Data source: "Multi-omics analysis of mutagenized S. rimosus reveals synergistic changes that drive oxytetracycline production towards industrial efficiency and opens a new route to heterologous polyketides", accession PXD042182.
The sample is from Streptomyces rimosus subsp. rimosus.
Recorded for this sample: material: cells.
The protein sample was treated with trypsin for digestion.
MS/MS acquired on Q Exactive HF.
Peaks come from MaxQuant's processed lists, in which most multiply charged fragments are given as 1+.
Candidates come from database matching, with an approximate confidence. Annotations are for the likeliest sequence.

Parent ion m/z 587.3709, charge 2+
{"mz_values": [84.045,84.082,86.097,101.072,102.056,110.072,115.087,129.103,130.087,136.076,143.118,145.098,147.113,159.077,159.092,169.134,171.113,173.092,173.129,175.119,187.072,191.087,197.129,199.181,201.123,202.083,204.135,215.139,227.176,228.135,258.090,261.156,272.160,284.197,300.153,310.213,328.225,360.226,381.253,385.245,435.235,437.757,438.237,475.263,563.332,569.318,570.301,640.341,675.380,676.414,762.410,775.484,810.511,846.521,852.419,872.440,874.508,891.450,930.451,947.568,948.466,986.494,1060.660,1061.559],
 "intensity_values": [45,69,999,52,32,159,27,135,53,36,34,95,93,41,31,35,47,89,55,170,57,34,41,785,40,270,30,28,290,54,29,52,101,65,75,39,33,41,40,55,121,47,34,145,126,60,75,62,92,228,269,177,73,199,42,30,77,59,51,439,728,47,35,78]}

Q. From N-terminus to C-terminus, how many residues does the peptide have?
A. Number of residues: 10.

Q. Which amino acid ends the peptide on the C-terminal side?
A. R, arginine.

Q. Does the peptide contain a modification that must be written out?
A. None.

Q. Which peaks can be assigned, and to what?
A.
175.119 → y1
435.235 → y3
563.332 → y4
676.414 → y5
775.484 → y6
846.521 → y7
947.568 → y8
1060.660 → y9
227.176 → b2
328.225 → b3
310.213 → b3-18
381.253 → b4-18
199.181 → a2
143.118 → int. AV-28
145.098 → int. TA-28
171.113 → int. AV
173.092 → int. TA
197.129 → int. IT-18
215.139 → int. IT
272.160 → int. TAV
284.197 → int. AVI
385.245 → int. ITAV
84.082 → immonium K-17
86.097 → immonium L/I
136.076 → immonium Y

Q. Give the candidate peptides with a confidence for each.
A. LITAVIKPYR
Probability correct: 99%

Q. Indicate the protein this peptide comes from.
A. Nitrogen regulatory protein P-II (glnB, A0ABY3Z2K7), residues 3 to 12.

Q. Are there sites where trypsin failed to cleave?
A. No missed cleavages.

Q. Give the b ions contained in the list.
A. b2 and b3.